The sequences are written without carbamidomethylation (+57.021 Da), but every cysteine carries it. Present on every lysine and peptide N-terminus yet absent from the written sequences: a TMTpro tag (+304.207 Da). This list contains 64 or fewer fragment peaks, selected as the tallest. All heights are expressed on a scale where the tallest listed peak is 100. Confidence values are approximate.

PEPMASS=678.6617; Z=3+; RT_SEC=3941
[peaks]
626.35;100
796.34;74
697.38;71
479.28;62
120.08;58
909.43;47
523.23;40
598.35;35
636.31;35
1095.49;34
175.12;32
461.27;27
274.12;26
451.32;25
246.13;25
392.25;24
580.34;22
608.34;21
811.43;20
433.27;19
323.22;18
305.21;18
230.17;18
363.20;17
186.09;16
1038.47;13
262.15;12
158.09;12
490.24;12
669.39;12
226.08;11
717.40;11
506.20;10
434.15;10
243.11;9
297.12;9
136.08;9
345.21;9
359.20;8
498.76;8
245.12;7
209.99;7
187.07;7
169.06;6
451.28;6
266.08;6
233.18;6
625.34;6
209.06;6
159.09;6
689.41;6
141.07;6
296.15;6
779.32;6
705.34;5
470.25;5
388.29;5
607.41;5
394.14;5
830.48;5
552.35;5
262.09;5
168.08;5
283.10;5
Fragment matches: y1 +R at 175.12 | y2 +S at 262.15 | y3 +T at 363.20 | y4 +C at 523.23 | y5 +L at 636.31 | y6 +C at 796.34 | y7 +I at 909.43 | y8 +E at 1038.47 | y9 +G at 1095.49 | b1 +S at 392.25 | b2 +S at 479.28 | b3 +F at 626.35 | b4 +A at 697.38 | b5 +N at 811.43 | y1-NH3 at 158.09 | y2-NH3 at 245.12 | y4-NH3 at 506.20 | y6-NH3 at 779.32 | b2-H2O at 461.27 | b3-H2O at 608.34 | a2 at 451.28 | a3 at 598.35 | a4 at 669.39 | int GE-H2O at 169.06 | int AN at 186.09 | int GE at 187.07 | int NQ at 243.11 | int IC-CO at 246.13 | int CT at 262.09 | int IC at 274.12 | int CLC at 434.15 | imm. F at 120.08 | cleaved tag at 305.21
Best match: SSFANQGEICLCTSR - confident
Formula: C77[13C]7H137N23[15N]2O29S2; Share of listed intensity explained: 76%; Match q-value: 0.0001

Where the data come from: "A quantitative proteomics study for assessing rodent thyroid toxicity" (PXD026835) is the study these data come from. Sample source (organism): Rattus norvegicus. Recorded for this sample: strain: Wistar (RjHan:WI), male; material: liver; fraction: 2. For digestion, trypsin was used. Setup: Q Exactive HF, HCD.